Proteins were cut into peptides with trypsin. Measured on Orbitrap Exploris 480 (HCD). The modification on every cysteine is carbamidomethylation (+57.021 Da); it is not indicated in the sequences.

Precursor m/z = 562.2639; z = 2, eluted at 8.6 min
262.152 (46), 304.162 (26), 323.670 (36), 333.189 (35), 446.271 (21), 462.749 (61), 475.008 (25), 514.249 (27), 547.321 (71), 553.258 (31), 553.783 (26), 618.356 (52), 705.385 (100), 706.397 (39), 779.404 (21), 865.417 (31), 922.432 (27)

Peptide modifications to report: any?
No, there is none to report.

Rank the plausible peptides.
GGSGCSATISAR
Conf.: very high, 99%
Other contenders: none found

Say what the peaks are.
| m/z | ion |
|---|---|
| 705.385 | y7 |
| 547.321 | y5 |
| 618.356 | y6 |
| 333.189 | y3 |
| 865.417 | y8 |
| 553.258 | parent-H2O 2+ |
| 922.432 | y9 |
| 446.271 | y4 |

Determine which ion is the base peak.
The identity of the m/z 705.385 peak is y7: the last 7 residues (SATISAR), charge 1+.

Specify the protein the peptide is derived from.
Protease B (prtB, O53982), residues 138 to 149 (shared; other genes: 1).

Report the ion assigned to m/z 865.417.
m/z 865.417 corresponds to y8, i.e. the last 8 residues (CSATISAR), charge 1+.

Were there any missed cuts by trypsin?
None.